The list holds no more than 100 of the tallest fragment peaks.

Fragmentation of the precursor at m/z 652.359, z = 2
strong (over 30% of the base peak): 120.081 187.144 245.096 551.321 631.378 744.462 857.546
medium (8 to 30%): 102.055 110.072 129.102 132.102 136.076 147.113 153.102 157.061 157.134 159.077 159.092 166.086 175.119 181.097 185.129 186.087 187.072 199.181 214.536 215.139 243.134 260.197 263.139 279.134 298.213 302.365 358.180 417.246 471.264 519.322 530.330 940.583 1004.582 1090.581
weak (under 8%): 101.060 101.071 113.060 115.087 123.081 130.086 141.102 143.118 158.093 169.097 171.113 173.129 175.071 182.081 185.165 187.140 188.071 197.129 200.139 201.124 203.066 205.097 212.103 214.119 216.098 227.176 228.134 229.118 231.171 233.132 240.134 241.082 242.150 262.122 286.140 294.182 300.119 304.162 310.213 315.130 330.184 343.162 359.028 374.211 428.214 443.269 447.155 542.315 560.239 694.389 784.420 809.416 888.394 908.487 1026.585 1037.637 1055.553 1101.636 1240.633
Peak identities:
175.119 → y1
304.162 → y2
417.246 → y3
530.330 → y4
631.378 → y5
744.462 → y6
857.546 → y7
1004.582 → y8
1101.636 → y9
551.321 → y9++
203.066 → b2
300.119 → b3
447.155 → b4
560.239 → b5
158.093 → y1-NH3
940.583 → y8-CH4SO
1037.637 → y9-CH4SO
519.322 → y9-CH4SO++
542.315 → y9-H2O++
175.071 → a2
358.180 → int. PM[Oxidation]L
374.211 → int. M[Oxidation]LL
471.264 → int. PM[Oxidation]LL
102.055 → immonium E
Peptide: SDPM[Oxidation]LLTLLER
Estimated confidence: fairly confident, 90%
Next best: none
Formula: C56H98N14O19S
Calculated mass: 1302.6853 Da
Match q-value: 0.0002
Observed mass: 1302.703 Da

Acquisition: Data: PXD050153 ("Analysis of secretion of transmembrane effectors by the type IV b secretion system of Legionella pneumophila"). Sampled organism(s): Legionella pneumophila. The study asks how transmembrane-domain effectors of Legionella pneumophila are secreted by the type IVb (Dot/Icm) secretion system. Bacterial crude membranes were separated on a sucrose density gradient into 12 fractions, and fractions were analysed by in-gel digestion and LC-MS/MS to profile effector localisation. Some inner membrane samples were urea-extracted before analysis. Proteins were cut into peptides with trypsin. Spectra were acquired by HCD fragmentation; the instrument was Q Exactive.